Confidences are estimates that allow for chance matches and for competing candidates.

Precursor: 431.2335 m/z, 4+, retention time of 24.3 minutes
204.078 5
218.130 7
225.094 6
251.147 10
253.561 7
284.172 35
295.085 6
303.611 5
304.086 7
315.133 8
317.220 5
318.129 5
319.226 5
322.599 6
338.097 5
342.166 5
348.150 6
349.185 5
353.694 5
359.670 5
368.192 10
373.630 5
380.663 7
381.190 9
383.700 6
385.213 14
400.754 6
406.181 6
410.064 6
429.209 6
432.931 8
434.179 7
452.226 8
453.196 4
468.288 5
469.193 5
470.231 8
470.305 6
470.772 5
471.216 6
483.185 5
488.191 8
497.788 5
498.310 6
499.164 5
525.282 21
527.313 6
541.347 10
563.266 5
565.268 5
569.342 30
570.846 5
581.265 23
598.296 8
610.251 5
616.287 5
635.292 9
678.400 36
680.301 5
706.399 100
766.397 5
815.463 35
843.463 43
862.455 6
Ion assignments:
y2	284.172
y4	470.231
y5	598.296
y7	766.397
y7^2	383.700
b3	385.213
b4	498.310
b5	569.342
b6	706.399
b7	843.463
y3-H2O	381.190
y4-H2O	452.226
y5-NH3	581.265
y8-NH3	862.455
b3-NH3	368.192
a5	541.347
a7	815.463
int. QAD	315.133
Peptide: RLDLAHHLPAQADHK
Confidence in the match: 0.99
Precursor mass error: -4.2 ppm | Share of listed intensity explained: 54% | Cleavages seen: 9 of 14 | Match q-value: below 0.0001 | Source protein: Acetyl ornithine aminotransferase (CCNA_03233, A0A0H3CBV1) | Protein positions: 15-29 | Organism: Caulobacter vibrioides | Neutral mass: 1720.905 Da | Order taken from the database: R1-D3, P9-A10, A12-D13, H14-K15

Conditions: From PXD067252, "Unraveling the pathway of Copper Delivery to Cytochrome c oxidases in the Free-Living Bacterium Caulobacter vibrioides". Sample origin: Caulobacter vibrioides NA1000. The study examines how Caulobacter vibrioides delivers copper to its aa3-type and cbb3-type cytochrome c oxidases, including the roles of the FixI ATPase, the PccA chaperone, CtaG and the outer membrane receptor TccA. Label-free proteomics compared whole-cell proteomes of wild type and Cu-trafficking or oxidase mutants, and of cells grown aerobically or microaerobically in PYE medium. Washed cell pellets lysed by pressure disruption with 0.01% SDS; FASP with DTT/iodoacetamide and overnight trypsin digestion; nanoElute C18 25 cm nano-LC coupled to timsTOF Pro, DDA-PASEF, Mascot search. Experimental condition: strain: NA1000; material: whole cells. Enzyme: trypsin. Mass spectrometer used: timsTOF Pro.